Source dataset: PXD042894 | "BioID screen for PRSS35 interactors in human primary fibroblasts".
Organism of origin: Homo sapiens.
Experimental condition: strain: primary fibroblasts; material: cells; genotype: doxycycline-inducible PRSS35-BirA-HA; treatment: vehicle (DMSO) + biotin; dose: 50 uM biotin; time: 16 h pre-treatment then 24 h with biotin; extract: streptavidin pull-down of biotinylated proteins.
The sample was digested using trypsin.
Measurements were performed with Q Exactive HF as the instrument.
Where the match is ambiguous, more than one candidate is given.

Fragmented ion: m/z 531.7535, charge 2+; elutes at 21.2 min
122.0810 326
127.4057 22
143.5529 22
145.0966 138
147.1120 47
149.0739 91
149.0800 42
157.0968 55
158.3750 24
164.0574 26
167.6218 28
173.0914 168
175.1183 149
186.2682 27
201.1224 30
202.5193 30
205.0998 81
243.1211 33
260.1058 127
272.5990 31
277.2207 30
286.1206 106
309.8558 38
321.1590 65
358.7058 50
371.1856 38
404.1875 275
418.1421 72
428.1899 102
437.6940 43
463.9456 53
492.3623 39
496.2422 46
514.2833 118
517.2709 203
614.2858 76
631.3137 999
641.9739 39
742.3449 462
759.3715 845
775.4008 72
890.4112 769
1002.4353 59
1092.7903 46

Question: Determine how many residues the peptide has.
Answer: The peptide is 9 residues long.

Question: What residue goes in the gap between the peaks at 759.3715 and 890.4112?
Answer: Here the gap is 131.0397, a match for methionine (M) with its residue mass of 131.0405.

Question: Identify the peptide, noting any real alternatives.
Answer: ATMQNLNDR
Posterior probability: 99%

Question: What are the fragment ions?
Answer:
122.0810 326 unknown
127.4057 22 unknown
143.5529 22 unknown
145.0966 138 a2
147.1120 47 unknown
149.0739 91 unknown
149.0800 42 unknown
157.0968 55 unknown
158.3750 24 unknown
164.0574 26 unknown
167.6218 28 unknown
173.0914 168 b2
175.1183 149 y1
186.2682 27 unknown
201.1224 30 unknown
202.5193 30 unknown
205.0998 81 unknown
243.1211 33 unknown
260.1058 127 internal-MQ
272.5990 31 unknown
277.2207 30 unknown
286.1206 106 b3-H2O
309.8558 38 unknown
321.1590 65 unknown
358.7058 50 unknown
371.1856 38 y6-H2O^2
404.1875 275 y3
418.1421 72 unknown
428.1899 102 unknown
437.6940 43 unknown
463.9456 53 unknown
492.3623 39 unknown
496.2422 46 unknown
514.2833 118 unknown
517.2709 203 y4
614.2858 76 y5-NH3
631.3137 999 y5
641.9739 39 unknown
742.3449 462 y6-NH3
759.3715 845 y6
775.4008 72 unknown
890.4112 769 y7
1002.4353 59 unknown
1092.7903 46 unknown

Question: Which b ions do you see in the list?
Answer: b2.

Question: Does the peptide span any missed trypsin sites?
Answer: There are none.